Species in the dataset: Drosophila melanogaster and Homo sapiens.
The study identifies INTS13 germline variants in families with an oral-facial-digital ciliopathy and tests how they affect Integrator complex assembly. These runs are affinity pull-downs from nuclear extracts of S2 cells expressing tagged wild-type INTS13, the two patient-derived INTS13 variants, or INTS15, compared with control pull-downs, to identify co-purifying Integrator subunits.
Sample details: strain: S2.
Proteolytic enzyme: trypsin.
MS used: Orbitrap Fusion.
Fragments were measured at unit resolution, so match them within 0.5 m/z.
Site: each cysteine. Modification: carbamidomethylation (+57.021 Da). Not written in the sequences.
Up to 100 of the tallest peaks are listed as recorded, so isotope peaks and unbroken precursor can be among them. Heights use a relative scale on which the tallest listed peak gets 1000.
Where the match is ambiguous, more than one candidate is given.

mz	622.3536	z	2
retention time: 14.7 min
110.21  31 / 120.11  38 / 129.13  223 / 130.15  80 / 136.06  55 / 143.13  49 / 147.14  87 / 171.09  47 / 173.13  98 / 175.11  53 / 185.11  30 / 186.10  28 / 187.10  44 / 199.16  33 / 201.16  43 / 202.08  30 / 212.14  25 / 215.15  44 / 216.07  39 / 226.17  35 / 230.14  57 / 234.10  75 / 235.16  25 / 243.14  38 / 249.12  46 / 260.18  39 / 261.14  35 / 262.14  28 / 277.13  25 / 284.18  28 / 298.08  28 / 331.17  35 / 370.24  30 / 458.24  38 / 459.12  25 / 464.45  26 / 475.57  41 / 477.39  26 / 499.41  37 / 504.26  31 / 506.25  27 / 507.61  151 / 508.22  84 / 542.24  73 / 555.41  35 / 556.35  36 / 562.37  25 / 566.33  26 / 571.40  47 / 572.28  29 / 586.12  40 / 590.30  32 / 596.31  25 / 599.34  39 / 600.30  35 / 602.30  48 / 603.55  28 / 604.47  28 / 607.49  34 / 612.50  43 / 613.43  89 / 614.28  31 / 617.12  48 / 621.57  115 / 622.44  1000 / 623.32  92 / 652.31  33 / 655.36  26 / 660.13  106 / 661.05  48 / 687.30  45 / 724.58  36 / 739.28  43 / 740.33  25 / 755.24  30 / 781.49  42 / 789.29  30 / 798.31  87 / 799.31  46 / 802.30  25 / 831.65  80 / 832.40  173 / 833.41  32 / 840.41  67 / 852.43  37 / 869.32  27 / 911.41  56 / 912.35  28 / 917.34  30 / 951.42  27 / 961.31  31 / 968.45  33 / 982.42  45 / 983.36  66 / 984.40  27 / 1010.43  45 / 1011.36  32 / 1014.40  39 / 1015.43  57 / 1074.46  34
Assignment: EVTKLINANNK
Chance of being right: 0.90
Modified residues: none; Calculated monoisotopic mass: 1242.6932 Da; Error: -0.4 ppm; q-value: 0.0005; Protein's organism: Drosophila melanogaster; Precursor neutral mass: 1242.693 Da; Residues whose order the peaks leave open: E1-V2, T3-K4, L5-N7
Peak labels: y1+ = 147.14 | b4+ = 458.24 | y9++ = 508.22 | p-H2O++ = 613.43 | b7+ = 798.31 | b7+ iso1 = 799.31 | b8-NH3+ = 852.43 | b8+ = 869.32 | b9+ = 983.36 | b9+ iso1 = 984.40 | y9+ = 1015.43